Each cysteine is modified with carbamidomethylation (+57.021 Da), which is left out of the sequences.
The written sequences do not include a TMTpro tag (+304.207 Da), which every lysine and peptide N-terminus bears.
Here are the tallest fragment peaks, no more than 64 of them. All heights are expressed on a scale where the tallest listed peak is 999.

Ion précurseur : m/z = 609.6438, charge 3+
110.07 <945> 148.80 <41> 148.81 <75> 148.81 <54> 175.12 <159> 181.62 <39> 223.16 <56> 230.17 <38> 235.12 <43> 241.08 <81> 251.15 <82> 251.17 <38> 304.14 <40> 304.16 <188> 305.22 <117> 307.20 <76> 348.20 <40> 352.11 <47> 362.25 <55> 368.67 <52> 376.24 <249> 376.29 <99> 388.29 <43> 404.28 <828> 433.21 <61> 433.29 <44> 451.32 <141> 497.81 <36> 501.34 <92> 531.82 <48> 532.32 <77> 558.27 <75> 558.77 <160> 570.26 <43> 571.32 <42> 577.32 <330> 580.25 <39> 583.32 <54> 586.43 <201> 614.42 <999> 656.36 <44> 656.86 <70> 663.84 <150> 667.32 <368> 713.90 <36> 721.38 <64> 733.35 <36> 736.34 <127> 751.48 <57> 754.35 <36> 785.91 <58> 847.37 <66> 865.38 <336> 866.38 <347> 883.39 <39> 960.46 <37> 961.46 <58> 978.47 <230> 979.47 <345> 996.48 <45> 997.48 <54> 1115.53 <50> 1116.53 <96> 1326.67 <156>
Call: VPLHLES[Phospho]PHEER, 99%
Modifications: phosphorylation on S7
Chemical formula: C71[13C]7H125N20[15N]2O26P
Monoisotopic mass: 1825.9049 Da
Precursor mass error: +2.6 ppm
Cleavages seen: 9 of 11
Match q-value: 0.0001
Source protein: Diacylglycerol kinase eta (Dgkh, D3YXJ0)
Protein positions: 1061-1072
Precursor neutral mass: 1825.910 Da
Explained peaks:
mz,ion
110.07,imm. H
175.12,y1
223.16,LH-CO internal
235.12,PH internal
251.15,LH internal
304.16,y2
305.22,whole tag
348.20,PLH internal
368.67,y6-H3PO4^2
376.24,b4^2
376.29,a1
404.28,b1
433.21,y3
501.34,b2
531.82,b7-H3PO4^2
558.27,y9-H3PO4^2
570.26,y4
586.43,a3
614.42,b3
667.32,y5
736.34,y6-H3PO4
751.48,b4
865.38,y7-H3PO4
866.38,y7-H3PO4 13C
978.47,y8-H3PO4
1115.53,y9-H3PO4

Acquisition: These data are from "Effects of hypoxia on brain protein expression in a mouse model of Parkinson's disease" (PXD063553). The sample was taken from Mus musculus. Substantia nigra lysed in urea/SDS EPPS buffer, reduced, alkylated, SP3 cleanup, Lys-C/trypsin digestion, TMTpro labelling and pooling; Fe-NTA phosphopeptide enrichment, flow-through for total proteome with basic reversed-phase fractionation; Orbitrap Fusion Lumos/Eclipse LC-MS/MS. Peptides were produced with trypsin as the protease. MS2 fragmentation method: HCD.